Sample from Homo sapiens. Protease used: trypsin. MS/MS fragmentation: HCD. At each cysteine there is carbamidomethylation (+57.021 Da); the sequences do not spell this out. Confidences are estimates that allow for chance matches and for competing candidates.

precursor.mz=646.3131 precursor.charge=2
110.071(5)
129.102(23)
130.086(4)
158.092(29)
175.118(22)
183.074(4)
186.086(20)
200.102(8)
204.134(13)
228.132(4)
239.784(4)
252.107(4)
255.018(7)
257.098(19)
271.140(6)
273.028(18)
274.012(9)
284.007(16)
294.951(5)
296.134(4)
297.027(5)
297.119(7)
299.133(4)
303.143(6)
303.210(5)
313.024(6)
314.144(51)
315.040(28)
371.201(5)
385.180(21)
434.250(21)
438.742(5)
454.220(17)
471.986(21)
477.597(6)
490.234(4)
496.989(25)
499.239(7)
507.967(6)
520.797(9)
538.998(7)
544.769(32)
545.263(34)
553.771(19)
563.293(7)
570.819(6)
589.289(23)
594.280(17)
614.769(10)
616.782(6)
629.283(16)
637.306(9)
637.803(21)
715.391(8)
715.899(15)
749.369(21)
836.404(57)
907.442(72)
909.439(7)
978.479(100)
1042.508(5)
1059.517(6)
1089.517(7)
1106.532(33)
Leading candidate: NAQAASWEMKR, secure, 99%
Modified residues: none
Formula: C54H86N18O17S
Theoretical neutral mass: 1290.6139 Da
Mass error: -1.7 ppm
Explained intensity: 63%
Protein match: MORC family CW-type zinc finger protein 1 (MORC1, Q86VD1)
Residues: 693-703
Observed mass: 1290.612 Da
Order not shown by the fragments: none
Peak annotations: a2 = 158.092, y1 = 175.118, b2 = 186.086, AQ internal = 200.102, AQA internal = 271.140, b3-H2O = 296.134, b3-NH3 = 297.119, y2 = 303.210, b3 = 314.144, b4 = 385.180, y3 = 434.250, y7++ = 454.220, y9-H2O++ = 544.769, y9-NH3++ = 545.263, y9++ = 553.771, y4 = 563.293, y10++ = 589.289, p-H2O++ = 637.306, p-NH3++ = 637.803, y5 = 749.369, y6 = 836.404, y7 = 907.442, y8 = 978.479, y9-NH3 = 1089.517, y9 = 1106.532